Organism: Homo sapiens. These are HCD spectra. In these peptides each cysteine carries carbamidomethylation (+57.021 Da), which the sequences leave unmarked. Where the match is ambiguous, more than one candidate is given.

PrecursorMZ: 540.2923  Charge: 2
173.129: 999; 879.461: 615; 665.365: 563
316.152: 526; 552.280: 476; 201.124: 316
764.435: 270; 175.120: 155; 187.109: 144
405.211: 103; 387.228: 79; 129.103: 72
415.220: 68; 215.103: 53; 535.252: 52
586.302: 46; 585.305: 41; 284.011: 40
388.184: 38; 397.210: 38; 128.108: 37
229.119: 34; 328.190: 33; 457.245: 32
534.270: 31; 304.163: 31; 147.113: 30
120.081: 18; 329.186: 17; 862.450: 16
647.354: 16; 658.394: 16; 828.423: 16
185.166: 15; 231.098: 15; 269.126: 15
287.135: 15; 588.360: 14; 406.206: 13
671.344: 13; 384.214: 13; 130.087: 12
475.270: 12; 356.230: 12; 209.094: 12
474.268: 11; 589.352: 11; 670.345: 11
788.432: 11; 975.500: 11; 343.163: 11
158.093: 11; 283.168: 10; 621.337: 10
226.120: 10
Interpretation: SLDVIFTER
Conf.: high
Explained intensity: 89%
Backbone bonds with an ion: 7 of 8
Protein match: Intraflagellar transport protein 74 homolog (IFT74, Q96LB3)
Organism: Homo sapiens
Neutral mass: 1078.570 Da
Order not fixed by the main ion series: S1-L2
Peak labels:
120.08 Imm-F
158.09 y1-17
173.13 a2
175.12 y1
187.11 int DV-28
201.12 b2
215.10 int DV
229.12 int LD
231.10 int TE
287.14 y2-17
304.16 y2
316.15 b3
328.19 int LDV
387.23 a4
388.18 y3-17
397.21 b4-18
405.21 y3
415.22 b4
534.27 y4-18
535.25 y4-17
552.28 y4
647.35 y5-18
665.37 y5
764.44 y6
879.46 y7